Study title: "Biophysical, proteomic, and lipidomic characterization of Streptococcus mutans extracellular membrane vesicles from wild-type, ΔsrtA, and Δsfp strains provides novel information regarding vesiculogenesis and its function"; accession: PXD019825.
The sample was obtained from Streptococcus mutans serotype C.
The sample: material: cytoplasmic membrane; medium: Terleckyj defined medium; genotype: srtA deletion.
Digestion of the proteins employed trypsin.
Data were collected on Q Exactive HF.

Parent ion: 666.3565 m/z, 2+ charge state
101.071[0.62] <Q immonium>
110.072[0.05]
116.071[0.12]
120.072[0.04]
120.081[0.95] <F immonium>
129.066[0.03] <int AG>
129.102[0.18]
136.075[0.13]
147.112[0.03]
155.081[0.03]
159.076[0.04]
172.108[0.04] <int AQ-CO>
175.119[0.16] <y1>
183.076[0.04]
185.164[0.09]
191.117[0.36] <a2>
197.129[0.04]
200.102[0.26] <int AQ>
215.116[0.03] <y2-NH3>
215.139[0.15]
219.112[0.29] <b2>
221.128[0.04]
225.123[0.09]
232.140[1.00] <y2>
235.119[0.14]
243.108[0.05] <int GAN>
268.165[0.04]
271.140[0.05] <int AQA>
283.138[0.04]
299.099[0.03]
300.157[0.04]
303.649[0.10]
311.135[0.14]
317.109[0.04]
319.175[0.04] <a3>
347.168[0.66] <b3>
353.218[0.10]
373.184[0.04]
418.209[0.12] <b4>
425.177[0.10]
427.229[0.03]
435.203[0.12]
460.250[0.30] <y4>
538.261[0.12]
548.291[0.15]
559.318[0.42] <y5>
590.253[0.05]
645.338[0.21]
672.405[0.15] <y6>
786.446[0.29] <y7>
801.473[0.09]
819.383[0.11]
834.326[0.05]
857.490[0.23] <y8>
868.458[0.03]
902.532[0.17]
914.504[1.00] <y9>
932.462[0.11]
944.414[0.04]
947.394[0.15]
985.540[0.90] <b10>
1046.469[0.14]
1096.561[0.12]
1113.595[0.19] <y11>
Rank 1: FAQAGANIVLN[+0.9840]GR 0.98
Modifications: deamidation on N11; Monoisotopic mass: 1330.6993 Da; Error: -0.7 ppm; Explained intensity: 69%; Bonds covered: 11 of 12; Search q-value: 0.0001; Source protein: 3-oxoacyl-[acyl-carrier-protein] reductase (fabG, A0AAX1K2C8); Species: Streptococcus mutans; Residues the ladder does not order: F1-A2